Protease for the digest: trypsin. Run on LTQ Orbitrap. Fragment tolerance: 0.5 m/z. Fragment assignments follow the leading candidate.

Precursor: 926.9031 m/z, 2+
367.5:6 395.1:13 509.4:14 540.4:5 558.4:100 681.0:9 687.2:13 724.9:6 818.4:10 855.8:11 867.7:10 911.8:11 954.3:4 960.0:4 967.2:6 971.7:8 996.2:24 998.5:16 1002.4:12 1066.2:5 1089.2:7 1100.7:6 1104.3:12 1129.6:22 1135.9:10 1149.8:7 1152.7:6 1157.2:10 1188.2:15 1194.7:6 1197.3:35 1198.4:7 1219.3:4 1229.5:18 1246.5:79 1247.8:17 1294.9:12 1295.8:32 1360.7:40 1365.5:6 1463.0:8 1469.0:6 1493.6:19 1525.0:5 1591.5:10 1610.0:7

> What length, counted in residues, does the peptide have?
It contains 16 residues.

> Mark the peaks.
558.4 [y5], 1002.4 [y9], 1246.5 [y11 +PF], 1360.7 [y12 +N], 681.0 [y12^2+], 1295.8 [b11], 1591.5 [b14 +PAQ], 540.4 [y5-H2O], 1229.5 [y11-NH3], 395.1 [b4-H3PO4], 509.4 [b5-H3PO4], 1197.3 [b11-H3PO4], 1365.5 [b13-H3PO4], 1493.6 [b14-H3PO4], 687.2 [y6 or b6-NH3], 1198.4 [b11-H3PO4 isotope]

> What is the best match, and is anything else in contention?
[+42.0106]-S[+79.9663]GLINPFADEEPAQDK
Confidence in the match: 0.99
Other candidates: -

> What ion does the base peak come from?
m/z 558.4: y5, the last 5 residues (PAQDK), charge 1+.

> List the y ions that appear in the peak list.
y5, y9, y11 and y12.

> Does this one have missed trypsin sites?
Missed cleavages: none.

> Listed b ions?
b11 and b14.